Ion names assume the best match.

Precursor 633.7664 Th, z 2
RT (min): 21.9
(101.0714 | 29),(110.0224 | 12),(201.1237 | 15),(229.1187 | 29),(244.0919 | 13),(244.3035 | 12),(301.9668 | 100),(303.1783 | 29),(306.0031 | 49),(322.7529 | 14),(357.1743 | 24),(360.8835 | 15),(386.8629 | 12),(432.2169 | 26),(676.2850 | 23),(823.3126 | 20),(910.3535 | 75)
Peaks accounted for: 910.3535 = y8, 229.1187 = b2, 101.0714 = imm. Q, 303.1783 = y3, 432.2169 = y4, 357.1743 = b3, 676.2850 = y6, 823.3126 = y7, 201.1237 = a2, 244.0919 = internal DQ
Candidate sequences:
* LDQSM[+15.9949]DEEAGR, probability 99%
Modifications: oxidation on M5 | Chemical formula: C48H79N15O23S | Explained intensity: 57% | Neutral mass: 1265.518 Da

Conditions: The sample comes from Arabidopsis thaliana. Experimental condition: strain: Columbia-0; genotype: wild type. Proteolysis was carried out with trypsin. Acquisition details: instrument Q Exactive HF, fragmentation HCD.